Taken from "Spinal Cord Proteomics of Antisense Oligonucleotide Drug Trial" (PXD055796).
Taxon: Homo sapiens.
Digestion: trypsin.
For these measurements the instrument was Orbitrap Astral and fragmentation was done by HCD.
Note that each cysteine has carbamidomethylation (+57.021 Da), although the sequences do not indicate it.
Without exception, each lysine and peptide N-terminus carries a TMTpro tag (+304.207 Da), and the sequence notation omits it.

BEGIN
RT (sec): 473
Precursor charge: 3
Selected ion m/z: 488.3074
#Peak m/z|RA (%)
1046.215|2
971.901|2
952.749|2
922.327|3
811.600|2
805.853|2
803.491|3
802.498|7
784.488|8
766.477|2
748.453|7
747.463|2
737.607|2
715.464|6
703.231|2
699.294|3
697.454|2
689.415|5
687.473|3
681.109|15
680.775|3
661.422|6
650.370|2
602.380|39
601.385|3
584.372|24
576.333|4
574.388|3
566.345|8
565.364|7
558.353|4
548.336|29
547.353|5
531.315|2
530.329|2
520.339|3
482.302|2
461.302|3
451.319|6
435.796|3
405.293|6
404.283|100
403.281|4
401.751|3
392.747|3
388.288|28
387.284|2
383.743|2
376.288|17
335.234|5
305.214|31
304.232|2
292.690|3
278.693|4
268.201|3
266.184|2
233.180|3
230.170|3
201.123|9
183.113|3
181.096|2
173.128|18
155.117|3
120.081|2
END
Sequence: VPTISIN[Ammonia-loss]K (prob. 70%); else something else (prob. 30%)
Assigned peaks:
173.128  internal IS-CO
183.113  internal IS-H2O
201.123  internal IS
305.214  cleaved tag
376.288  a1
404.283  b1
451.319  y1
482.302  precursor-H2O 3+
530.329  y2-H2O
531.315  y2-NH3
548.336  y2
574.388  a3
584.372  b3-H2O
602.380  b3
661.422  y3
687.473  a4
697.454  b4-H2O
715.464  b4
748.453  y4
784.488  b5-H2O
802.498  b5